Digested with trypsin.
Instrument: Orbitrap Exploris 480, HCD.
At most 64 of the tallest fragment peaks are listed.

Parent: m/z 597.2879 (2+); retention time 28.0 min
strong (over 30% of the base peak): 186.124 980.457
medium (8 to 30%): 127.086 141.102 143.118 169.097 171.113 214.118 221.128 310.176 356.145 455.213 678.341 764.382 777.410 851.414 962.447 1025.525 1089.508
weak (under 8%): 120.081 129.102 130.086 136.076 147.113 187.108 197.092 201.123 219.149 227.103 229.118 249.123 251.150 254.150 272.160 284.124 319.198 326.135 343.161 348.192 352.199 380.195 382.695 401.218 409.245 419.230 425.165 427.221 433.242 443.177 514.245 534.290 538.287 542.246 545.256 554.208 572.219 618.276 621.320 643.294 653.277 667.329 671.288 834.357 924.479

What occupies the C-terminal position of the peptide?
Lysine, K.

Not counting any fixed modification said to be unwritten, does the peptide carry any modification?
None to report.

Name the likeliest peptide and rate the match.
{"NVESPEEVYK": "99%"}

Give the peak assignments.
129.102 is y_1-18, 130.086 is y_1-17, 136.076 is imm. Y, 147.113 is y_1, 186.124 is a_2, 197.092 is b_2-17, 201.123 is VE-28 internal, 214.118 is b_2, 227.103 is PE internal, 229.118 is VE internal, 310.176 is y_2, 326.135 is b_3-17, 343.161 is b_3, 356.145 is PEE internal, 382.695 is y_6^2+, 409.245 is y_3, 443.177 is ESPE internal, 455.213 is PEEV internal, 538.287 is y_4, 618.276 is PEEVY internal, 667.329 is y_5, 764.382 is y_6, 851.414 is y_7, 962.447 is y_8-18, 980.457 is y_8

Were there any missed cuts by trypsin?
No.

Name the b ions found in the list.
b2 and b3.

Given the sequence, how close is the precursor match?
Calculated m/z: 597.2879; error: +0.1 ppm.